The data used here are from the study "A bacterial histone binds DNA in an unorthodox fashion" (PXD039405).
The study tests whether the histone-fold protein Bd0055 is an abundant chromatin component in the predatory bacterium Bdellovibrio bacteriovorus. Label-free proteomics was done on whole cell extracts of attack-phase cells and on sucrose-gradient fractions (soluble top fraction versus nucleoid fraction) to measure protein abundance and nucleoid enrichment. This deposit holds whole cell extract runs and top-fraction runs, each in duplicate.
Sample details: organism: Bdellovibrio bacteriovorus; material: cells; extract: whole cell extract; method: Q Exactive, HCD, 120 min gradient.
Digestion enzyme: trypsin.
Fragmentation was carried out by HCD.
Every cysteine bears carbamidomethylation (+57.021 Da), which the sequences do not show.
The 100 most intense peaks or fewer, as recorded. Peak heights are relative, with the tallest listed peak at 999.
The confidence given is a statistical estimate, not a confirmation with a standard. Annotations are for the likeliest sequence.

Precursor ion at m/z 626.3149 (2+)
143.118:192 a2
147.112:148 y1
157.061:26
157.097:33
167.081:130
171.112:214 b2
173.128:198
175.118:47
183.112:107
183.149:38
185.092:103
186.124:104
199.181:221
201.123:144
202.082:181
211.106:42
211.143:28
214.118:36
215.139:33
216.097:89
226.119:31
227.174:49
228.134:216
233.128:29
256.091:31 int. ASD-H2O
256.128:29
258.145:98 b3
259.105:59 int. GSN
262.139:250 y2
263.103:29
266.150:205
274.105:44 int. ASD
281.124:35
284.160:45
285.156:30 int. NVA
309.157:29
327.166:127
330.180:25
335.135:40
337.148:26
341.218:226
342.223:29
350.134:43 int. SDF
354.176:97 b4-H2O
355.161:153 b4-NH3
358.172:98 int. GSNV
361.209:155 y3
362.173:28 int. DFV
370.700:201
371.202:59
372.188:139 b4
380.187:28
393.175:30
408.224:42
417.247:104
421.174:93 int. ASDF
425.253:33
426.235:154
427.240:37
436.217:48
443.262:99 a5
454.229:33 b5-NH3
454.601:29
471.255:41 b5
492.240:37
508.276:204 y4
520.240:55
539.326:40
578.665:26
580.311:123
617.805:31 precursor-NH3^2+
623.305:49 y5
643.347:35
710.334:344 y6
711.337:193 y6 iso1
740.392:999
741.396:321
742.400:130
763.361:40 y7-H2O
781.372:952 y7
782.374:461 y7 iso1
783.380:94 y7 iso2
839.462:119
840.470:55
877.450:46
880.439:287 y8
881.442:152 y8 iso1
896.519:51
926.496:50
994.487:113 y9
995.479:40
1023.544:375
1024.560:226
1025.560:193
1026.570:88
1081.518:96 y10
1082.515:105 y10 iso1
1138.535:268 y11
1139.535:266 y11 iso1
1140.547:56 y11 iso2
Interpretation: LGSNVASDFVDK
Estimated probability: 99%
Molecular formula: C54H86N14O20 | Monoisotopic mass: 1250.6143 Da | Matched intensity: 47% | Bonds covered: 11 of 11 | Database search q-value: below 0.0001 | From protein: Cell wall surface anchor family protein (Bd1334, Q6MNC5)
Probable second peptide in the scan: INPSVPPELER/2 at m/z 625.84, with y1 175.12, b2 228.13, y3 417.25, y6 740.39, y7 839.46, y8 926.50, y9 1023.54